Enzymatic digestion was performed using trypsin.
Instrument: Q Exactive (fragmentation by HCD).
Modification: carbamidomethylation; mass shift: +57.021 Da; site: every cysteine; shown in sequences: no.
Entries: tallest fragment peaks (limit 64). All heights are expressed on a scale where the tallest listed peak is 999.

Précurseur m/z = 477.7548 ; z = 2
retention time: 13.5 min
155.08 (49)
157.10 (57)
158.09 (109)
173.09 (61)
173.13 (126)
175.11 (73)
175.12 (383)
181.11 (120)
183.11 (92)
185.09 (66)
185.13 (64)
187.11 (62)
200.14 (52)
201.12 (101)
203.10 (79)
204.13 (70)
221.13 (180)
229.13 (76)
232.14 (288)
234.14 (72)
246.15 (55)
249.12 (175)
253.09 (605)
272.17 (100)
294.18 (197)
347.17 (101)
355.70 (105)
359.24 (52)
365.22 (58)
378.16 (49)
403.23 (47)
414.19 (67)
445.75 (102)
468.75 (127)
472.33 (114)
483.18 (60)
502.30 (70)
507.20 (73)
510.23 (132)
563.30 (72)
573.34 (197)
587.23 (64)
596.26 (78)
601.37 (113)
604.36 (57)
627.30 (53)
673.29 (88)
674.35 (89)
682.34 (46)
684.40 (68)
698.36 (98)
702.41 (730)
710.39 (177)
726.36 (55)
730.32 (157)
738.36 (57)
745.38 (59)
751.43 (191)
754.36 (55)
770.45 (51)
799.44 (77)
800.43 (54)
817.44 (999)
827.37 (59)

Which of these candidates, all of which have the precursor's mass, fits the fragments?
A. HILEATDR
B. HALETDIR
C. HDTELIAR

C
Match counts for b and y ions: 2 for A, 3 for B and 10 for C.

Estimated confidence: 99%
Matched peaks:
158.09,y1-NH3
175.12,y1
185.13,internal-IA
229.13,y2-NH3
246.15,y2
253.09,b2
359.24,y3
468.75,prec-H2O 2+
472.33,y4
483.18,b4
596.26,b5
601.37,y5
684.40,y6-H2O
702.41,y6
799.44,y7-H2O
817.44,y7